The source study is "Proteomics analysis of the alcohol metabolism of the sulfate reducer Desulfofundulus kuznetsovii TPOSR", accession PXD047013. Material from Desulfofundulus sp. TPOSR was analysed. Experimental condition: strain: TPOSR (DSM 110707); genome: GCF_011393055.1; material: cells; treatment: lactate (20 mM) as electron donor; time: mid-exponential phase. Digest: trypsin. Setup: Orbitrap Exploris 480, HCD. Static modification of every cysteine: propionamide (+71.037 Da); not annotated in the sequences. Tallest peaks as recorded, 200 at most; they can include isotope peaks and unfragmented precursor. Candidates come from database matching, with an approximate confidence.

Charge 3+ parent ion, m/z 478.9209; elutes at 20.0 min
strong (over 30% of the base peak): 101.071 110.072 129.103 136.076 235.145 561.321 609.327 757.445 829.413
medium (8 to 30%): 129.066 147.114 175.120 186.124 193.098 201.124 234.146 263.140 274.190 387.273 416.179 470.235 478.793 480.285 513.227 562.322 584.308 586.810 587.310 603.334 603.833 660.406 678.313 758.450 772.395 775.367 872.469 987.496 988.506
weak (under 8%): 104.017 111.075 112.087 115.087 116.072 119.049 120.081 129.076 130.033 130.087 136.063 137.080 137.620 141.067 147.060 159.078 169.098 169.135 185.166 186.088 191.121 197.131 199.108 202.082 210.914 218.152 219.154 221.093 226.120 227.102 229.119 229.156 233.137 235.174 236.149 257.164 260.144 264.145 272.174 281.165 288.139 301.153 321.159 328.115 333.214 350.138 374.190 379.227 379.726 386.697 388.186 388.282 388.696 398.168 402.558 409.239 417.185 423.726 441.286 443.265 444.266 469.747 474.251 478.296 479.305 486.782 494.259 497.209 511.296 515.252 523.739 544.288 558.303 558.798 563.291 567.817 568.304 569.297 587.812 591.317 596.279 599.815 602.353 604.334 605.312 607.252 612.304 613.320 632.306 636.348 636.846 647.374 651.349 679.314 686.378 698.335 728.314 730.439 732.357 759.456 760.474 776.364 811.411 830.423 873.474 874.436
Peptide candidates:
- YVGKDDPVCIVR - near certain, 99%
Modifications: only the fixed ones
Molecular formula: C63H103N17O19S
Theoretical neutral mass: 1433.7337 Da
Error: +5.0 ppm
Matched intensity: 49%
Bonds covered: 11 of 11
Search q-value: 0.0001
Fragment annotation: R-17 immonium = 112.09, Y immonium = 136.08, Y immonium 13C = 137.08, internal PV-28 = 169.14, y1 = 175.12, internal GK = 186.12, internal PV = 197.13, a2 = 235.15, a2 13C = 236.15, y2-17 = 257.16, internal CI-28 = 260.14, b2 = 263.14, b2 13C = 264.15, y2 = 274.19, y4^2+ = 281.17, internal CI = 288.14, internal GKD = 301.15, internal DDP = 328.12, y6^2+ = 379.23, y3 = 387.27, b7^2+ = 388.19, internal GKDD = 416.18, internal GKDD 13C = 417.19, y8^2+ = 494.26, y4-17 = 544.29, y9^2+ = 558.30, y4 = 561.32, y4 13C = 562.32, b5 = 563.29, y10^2+ = 586.81, y10^2+ 13C = 587.31, y10^2+ 13C2 = 587.81, y11^2+ = 636.35, y11^2+ 13C = 636.85, b6 = 678.31, b6 13C = 679.31, y6 = 757.45, y6 13C = 758.45, y6 13C2 = 759.46, b7 = 775.37, b7 13C = 776.36, y7 = 872.47, y7 13C = 873.47, b8 = 874.44, y8 = 987.50, y8 13C = 988.51